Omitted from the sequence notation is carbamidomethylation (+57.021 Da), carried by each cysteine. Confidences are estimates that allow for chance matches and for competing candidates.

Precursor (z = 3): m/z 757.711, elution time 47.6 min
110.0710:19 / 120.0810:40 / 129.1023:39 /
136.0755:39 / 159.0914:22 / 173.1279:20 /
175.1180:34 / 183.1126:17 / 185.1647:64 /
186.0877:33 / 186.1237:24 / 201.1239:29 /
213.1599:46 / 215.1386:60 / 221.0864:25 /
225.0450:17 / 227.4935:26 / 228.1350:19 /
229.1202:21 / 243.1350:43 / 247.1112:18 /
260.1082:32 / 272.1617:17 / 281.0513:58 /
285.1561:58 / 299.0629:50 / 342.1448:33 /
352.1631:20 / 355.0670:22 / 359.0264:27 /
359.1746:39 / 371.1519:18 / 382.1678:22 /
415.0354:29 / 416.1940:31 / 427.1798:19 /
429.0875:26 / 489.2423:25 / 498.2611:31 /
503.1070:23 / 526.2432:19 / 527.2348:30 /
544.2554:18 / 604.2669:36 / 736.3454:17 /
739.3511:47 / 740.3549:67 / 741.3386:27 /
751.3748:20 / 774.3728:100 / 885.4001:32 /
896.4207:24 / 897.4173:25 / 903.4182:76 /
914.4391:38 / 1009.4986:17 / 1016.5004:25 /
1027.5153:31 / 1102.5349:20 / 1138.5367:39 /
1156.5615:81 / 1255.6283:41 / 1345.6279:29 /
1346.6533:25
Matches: {"ELYLSHNGIEVIEGLDNNNK": "almost certain"}
Mods: none
Share of listed intensity explained: 42%
Cleavages seen: 10 of 19
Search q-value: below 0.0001
Protein match: Protein phosphatase 1 regulatory subunit 7 (PPP1R7, Q3T0W4)
Location: 256-275
Species: Bos taurus
Residues whose order the peaks leave open: E1-L2, Y3-G8, N17-K20
Marked peaks:
y4	489.2423
y5	604.2669
y6(2+)	359.1746
y7	774.3728
y8	903.4182
y9	1016.5004
b2	243.1350
b8	914.4391
b9	1027.5153
b10	1156.5615
b11	1255.6283
y1-H2O	129.1023
y8-H2O	885.4001
b8-H2O	896.4207
b8-NH3	897.4173
b9-H2O	1009.4986
b10-H2O	1138.5367
a2	215.1386
int(NGI)	285.1561
Imm-H	110.0710
Imm-Y	136.0755

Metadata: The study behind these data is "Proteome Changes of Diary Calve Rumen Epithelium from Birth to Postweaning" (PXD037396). The sample material stems from Bos taurus. Experimental condition: strain: Holstein; material: rumen epithelium. The peptides result from digestion with trypsin. Acquisition details: instrument Q Exactive HF, fragmentation HCD.